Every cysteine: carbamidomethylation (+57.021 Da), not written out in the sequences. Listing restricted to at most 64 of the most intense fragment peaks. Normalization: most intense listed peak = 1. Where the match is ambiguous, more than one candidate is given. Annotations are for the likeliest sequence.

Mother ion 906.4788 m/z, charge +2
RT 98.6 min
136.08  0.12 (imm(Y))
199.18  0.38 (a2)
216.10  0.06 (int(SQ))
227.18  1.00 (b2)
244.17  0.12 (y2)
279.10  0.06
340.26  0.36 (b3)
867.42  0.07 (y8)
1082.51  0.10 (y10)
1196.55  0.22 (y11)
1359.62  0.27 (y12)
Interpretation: ILILYNSQSYSQASPK, probable
Mods: none
Chemical formula: C82H130N20O26
Mass error: -1.9 ppm
Explained intensity: 98%
Species: Caenorhabditis elegans
Measured neutral mass: 1810.943 Da
Residues whose order the peaks leave open: S7-Q8, S9-S14, P15-K16

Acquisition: Sample organism: Caenorhabditis elegans. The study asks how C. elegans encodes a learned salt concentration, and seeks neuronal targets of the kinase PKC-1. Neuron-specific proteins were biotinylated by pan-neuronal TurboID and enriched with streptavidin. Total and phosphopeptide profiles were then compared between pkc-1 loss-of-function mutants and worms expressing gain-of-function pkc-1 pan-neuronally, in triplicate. Experimental condition: material: whole animals, neuronal proteins labelled by TurboID; genotype: pan-neuronal pkc-1(A160E) gain of function; pan-neuronal TurboID; time: young adult; extract: streptavidin-enriched proteins, total peptides. Peptides were generated by digestion with trypsin. Run on Q Exactive HF, fragmented with HCD.